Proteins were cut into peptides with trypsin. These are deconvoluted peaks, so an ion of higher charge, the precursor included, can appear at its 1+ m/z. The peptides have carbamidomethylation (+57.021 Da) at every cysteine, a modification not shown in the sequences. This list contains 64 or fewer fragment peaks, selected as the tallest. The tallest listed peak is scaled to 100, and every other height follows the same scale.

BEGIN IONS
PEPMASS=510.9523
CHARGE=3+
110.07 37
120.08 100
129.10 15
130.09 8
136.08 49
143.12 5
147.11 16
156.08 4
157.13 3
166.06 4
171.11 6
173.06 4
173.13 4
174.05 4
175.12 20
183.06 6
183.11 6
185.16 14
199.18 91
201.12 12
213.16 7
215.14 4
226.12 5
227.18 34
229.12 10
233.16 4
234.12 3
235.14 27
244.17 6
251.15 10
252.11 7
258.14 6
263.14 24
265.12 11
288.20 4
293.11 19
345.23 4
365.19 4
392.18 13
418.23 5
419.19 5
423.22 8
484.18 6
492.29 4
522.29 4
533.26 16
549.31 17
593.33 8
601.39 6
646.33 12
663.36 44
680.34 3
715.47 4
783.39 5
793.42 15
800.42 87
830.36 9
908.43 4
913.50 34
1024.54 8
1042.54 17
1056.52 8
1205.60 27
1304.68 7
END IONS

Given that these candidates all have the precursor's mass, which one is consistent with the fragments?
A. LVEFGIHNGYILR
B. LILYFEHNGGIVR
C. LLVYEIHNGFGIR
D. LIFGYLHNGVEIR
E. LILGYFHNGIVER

Best fit: C
Totals of matched b and y ions: 3 for A, 3 for B, 12 for C, 4 for D and 3 for E.

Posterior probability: 99%
Peak labels:
imm H: 110.07
imm F: 120.08
imm Y: 136.08
internal GI-CO: 143.12
internal GI: 171.11
y1: 175.12
internal LV-CO: 185.16
a2: 199.18
internal LV: 213.16
b2: 227.18
internal VY-CO: 235.14
internal IH: 251.15
internal HN: 252.11
internal VY: 263.14
internal YE-CO: 265.12
y2: 288.20
internal YE: 293.11
y3: 345.23
internal IHN: 365.19
internal VYE: 392.18
y4: 492.29
y5: 549.31
y6-NH3: 646.33
y6: 663.36
y7-NH3: 783.39
y7: 800.42
y8: 913.50
y9-H2O: 1024.54
y9: 1042.54
y10: 1205.60
y11: 1304.68